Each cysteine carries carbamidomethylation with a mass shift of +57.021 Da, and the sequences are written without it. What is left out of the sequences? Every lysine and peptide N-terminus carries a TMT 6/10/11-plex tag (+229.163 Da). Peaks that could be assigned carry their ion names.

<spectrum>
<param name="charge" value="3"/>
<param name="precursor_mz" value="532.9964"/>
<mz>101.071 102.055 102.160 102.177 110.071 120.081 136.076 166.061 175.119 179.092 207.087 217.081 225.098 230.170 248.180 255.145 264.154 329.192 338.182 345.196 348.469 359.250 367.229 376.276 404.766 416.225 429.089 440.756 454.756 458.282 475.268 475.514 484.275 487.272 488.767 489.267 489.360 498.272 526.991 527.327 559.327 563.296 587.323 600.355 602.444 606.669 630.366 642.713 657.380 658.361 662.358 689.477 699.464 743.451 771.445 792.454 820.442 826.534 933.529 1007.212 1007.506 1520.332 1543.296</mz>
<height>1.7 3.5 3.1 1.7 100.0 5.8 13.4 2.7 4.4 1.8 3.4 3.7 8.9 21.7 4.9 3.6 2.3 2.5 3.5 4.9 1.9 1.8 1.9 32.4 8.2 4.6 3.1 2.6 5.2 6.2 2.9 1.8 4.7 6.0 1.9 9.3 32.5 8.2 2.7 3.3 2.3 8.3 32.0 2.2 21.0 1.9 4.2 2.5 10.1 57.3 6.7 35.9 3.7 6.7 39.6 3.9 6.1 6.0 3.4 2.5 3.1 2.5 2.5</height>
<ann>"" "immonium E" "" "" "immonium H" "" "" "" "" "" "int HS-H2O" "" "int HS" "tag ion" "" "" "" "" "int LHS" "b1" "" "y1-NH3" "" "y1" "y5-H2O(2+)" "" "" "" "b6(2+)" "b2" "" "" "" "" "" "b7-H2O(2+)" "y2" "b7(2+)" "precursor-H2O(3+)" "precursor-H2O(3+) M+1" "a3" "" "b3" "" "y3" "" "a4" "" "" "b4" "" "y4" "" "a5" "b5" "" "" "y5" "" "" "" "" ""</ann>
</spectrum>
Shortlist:
- DLEALHSLLK - 0.99
Precursor error: +1.3 ppm; Cleavages seen: 9 of 9

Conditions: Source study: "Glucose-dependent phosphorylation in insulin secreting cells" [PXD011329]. Sample: Rattus norvegicus. Sample details: strain: INS-1E; material: cell lysate; medium: Krebs-Ringer bicarbonate HEPES buffer; multiplexed conditions: high glucose 16.7 mM and low glucose 2.5 mM at 5, 30 and 60 min. The protease used was trypsin. The instrument in this experiment was LTQ Orbitrap Elite.